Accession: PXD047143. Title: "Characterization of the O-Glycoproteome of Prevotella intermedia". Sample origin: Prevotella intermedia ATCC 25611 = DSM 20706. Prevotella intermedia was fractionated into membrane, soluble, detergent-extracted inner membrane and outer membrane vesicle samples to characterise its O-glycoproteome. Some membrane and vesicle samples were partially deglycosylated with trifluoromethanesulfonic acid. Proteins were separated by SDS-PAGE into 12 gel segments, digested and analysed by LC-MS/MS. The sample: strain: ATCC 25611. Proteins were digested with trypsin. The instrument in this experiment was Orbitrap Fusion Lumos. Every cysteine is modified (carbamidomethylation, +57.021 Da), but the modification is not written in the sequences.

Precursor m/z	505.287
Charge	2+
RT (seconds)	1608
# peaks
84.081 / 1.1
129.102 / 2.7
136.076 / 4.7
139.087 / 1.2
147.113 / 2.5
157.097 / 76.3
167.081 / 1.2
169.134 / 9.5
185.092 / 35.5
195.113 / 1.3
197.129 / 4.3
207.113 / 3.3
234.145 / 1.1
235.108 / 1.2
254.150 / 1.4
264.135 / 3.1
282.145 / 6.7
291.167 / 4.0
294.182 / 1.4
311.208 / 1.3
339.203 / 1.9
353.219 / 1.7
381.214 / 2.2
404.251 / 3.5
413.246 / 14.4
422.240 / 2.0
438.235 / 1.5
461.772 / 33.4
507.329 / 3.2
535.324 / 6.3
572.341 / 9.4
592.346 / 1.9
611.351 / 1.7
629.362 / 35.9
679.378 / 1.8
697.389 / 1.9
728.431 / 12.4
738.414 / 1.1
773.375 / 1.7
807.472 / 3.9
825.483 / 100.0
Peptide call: SPPVGPALGSK (99%)
Elemental formula: C45H76N12O14 | Calculated monoisotopic mass: 1008.5604 Da | Intensity explained: 94% | Cleavages seen: 9 of 10 | Residues the ladder does not order: P6-A7
Marked peaks: 84.081 -> imm K-NH3 | 129.102 -> y1-H2O | 147.113 -> y1 | 157.097 -> a2 | 167.081 -> b2-H2O | 169.134 -> internal PV-CO | 185.092 -> b2 | 195.113 -> internal PP | 197.129 -> internal PV | 234.145 -> y2 | 254.150 -> a3 | 264.135 -> b3-H2O | 282.145 -> b3 | 291.167 -> y3 | 294.182 -> internal PPV | 339.203 -> internal GPAL | 353.219 -> a4 | 381.214 -> b4 | 404.251 -> y4 | 413.246 -> y9++ | 422.240 -> internal PVGPA | 438.235 -> b5 | 461.772 -> y10++ | 535.324 -> internal PVGPAL | 572.341 -> y6 | 611.351 -> y7-H2O | 629.362 -> y7 | 728.431 -> y8 | 807.472 -> y9-H2O | 825.483 -> y9